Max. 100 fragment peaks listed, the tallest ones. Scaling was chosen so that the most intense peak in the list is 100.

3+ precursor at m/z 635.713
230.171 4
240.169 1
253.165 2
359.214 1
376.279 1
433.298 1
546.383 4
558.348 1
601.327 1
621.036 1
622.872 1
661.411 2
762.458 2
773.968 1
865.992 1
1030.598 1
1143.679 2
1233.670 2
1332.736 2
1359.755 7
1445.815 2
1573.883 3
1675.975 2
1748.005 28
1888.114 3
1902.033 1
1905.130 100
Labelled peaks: 1905.130 [precursor], 1359.755 [b8], 546.383 [y3], 230.171 [tag ion], 762.458 [y5], 1143.679 [b6], 661.411 [y4], 622.872 [b7^2], 1030.598 [b5], 359.214 [b1], 773.968 [y10^2], 433.298 [y2], 376.279 [y1]
Proposed peptide: (tmt)-EAEK(tmt)NLTDLGK(tmt)
P(correct): 90%
Close rivals: none
Mods: a TMT 6/10/11-plex tag on the N-terminus, a TMT 6/10/11-plex tag on K4 and a TMT 6/10/11-plex tag on K11
Formula: C75[13C]12H148N17[15N]3O26
Calculated mass: 1904.1187 Da
Explained intensity: 71%
Cleavages seen: 7 of 10
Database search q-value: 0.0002
Taxon: Mus musculus
Stretches of unproven order: A2-N5

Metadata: The sample was obtained from Mus musculus. Myelin purified from brain by sucrose gradient; acetone precipitation, DTT reduction, acrylamide alkylation, trypsin digestion, TMTsixplex labelling, OFFGEL fractionation (12 fractions), StageTip desalting; Easy-nLC C18 60 min gradient, Orbitrap Velos HCD top10. Sample details: material: brain myelin; mixed conditions: wild type and FA2H knockout at 6, 13 and 17 months. Proteins were digested with trypsin. The instrument was LTQ Orbitrap Velos. Peaks come from MaxQuant's processed lists, in which most multiply charged fragments are given as 1+.